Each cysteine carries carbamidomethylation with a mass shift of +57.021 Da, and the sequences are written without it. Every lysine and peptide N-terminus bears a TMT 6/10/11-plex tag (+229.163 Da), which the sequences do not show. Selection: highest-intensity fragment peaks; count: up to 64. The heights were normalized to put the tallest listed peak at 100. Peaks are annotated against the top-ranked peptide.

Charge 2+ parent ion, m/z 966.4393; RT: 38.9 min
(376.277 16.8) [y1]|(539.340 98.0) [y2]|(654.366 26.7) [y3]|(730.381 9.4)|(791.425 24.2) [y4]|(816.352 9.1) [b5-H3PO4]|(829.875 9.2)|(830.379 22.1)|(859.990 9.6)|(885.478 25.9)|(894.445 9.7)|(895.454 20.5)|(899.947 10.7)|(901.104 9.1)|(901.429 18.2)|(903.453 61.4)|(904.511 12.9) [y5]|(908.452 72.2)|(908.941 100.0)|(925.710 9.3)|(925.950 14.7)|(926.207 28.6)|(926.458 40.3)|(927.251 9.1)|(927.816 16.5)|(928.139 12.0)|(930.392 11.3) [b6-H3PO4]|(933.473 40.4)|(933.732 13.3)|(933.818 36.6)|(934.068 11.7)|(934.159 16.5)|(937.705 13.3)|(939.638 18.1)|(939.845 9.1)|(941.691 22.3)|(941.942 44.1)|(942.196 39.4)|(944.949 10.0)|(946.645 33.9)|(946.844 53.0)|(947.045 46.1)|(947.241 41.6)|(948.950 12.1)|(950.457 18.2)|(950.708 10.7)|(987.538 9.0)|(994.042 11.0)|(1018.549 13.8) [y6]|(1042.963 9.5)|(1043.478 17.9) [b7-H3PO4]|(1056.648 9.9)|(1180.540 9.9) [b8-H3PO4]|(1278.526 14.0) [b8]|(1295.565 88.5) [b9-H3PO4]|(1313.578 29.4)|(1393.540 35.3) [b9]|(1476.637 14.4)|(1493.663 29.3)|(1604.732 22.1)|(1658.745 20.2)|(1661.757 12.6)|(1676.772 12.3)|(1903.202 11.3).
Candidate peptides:
- S(ph)CNNENIHDYK - confident, 99%
Modified residues: phosphorylation on S1; Elemental formula: C72[13C]8H125N20[15N]2O29PS; Intensity explained: 24%; Bonds covered: 6 of 10; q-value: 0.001; Source protein: Tyrosine kinase-like protein, putative (PF3D7_0623800, C6KT74); Location: 181-191; Protein's organism: Plasmodium falciparum; Measured neutral mass: 1930.864 Da; Order not shown by the fragments: S1-E5

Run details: The sample comes from Plasmodium falciparum 3D7. The sample: strain: 3D7 DiCre PP7-HA:loxP; material: schizonts (saponin-lysed parasite pellet); medium: RPMI 1640 with Albumax II in human erythrocytes; extract: SMOAC phosphopeptide enrichment, basic reversed-phase fractionation; tmt channels: vehicle (DMSO) vs rapamycin-induced PP7 disruption, 5 each; fraction: fraction 4. The proteins had been digested by trypsin. Mass spectrometer Orbitrap Eclipse, fragmentation CID.